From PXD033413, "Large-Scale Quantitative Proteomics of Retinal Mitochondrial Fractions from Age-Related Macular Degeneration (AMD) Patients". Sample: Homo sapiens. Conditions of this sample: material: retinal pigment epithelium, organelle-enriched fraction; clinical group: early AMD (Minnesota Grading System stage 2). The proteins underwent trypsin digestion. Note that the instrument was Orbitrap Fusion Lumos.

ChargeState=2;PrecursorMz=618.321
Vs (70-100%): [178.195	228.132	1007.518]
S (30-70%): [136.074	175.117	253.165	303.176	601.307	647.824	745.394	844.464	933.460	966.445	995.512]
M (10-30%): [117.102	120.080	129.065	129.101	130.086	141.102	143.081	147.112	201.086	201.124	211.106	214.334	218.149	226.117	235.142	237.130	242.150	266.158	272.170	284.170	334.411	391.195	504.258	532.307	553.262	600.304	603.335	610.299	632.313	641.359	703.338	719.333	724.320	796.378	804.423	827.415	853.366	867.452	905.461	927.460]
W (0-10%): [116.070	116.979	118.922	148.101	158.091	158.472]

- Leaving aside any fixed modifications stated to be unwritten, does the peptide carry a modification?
  No, there is none to report.

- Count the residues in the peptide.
  Length: 9 residues.

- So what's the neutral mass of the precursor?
  Neutral mass = 2 × (m/z − 1.00728) = 1234.627 Da.

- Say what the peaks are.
  b7 933.46 | y2 303.18 | y1 175.12 | y7 966.45 | immonium Y 136.07 | b2-NH3 253.17 | b5 641.36 | b6 804.42 | y5 724.32 | a7 905.46 | y6 853.37 | y8-NH3²⁺ 553.26 | y1-NH3 158.09

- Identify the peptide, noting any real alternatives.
  LRLEEYEQR
How sure: near certain